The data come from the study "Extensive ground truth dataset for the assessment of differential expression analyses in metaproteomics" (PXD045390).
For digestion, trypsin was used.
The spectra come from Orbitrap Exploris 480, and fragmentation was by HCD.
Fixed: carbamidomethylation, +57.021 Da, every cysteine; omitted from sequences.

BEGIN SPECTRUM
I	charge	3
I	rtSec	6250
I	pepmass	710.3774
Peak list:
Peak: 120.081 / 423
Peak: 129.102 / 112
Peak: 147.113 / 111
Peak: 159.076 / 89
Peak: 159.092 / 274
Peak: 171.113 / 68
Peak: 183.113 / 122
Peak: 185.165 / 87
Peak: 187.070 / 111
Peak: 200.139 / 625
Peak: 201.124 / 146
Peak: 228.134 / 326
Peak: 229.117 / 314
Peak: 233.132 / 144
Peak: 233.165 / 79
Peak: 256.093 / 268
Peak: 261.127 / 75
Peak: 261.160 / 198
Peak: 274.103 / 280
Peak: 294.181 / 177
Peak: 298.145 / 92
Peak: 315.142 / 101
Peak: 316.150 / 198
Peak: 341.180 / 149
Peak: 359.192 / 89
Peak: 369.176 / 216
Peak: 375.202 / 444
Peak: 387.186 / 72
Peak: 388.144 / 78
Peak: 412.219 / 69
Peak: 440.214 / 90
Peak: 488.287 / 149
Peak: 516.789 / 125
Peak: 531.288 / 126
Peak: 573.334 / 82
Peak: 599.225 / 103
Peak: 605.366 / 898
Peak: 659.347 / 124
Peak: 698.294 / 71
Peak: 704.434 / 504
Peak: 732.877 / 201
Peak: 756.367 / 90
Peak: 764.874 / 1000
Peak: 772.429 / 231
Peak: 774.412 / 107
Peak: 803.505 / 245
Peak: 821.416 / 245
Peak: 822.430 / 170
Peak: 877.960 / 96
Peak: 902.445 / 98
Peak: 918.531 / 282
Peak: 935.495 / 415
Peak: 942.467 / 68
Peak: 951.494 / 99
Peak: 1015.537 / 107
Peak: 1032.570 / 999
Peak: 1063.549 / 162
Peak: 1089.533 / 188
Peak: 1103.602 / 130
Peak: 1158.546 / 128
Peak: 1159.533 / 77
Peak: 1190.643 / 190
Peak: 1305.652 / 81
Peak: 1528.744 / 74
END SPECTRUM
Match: NLFLLPGDGIGPEAM(ox)GEVRK
ID confidence: 90%
Monoisotopic mass: 2128.0987 Da; Share of listed intensity explained: 33%; Backbone bonds with an ion: 6 of 19; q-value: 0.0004; Neutral mass: 2128.110 Da; Residues the ladder does not order: N1-L2, P6-I10, G11-R19
Peak labels:
| m/z | ion |
|---|---|
| 147.11 | y1 |
| 1089.53 | y10 |
| 1528.74 | y15 |
| 764.87 | y15^2 |
| 821.42 | y16^2 |
| 877.96 | y17^2 |
| 951.49 | y18^2 |
| 228.13 | b2 |
| 375.20 | b3 |
| 488.29 | b4 |
| 129.10 | y1-H2O |
| 359.19 | y6-H2O^2 |
| 732.88 | y15-CH4SO^2 |
| 756.37 | y15-NH3^2 |
| 200.14 | a2 |
| 440.21 | int PGDGI |
| 120.08 | immonium F |
Probably mixed in: LDSANDVVPTLFK, charge 2, m/z 709.88; its peaks: b2 229.12, y2 294.18, b3 316.15, b4 387.19, y5 605.37, y6 704.43, y7 803.51, y8 918.53, y9 1032.57, y10 1103.60, y11 1190.64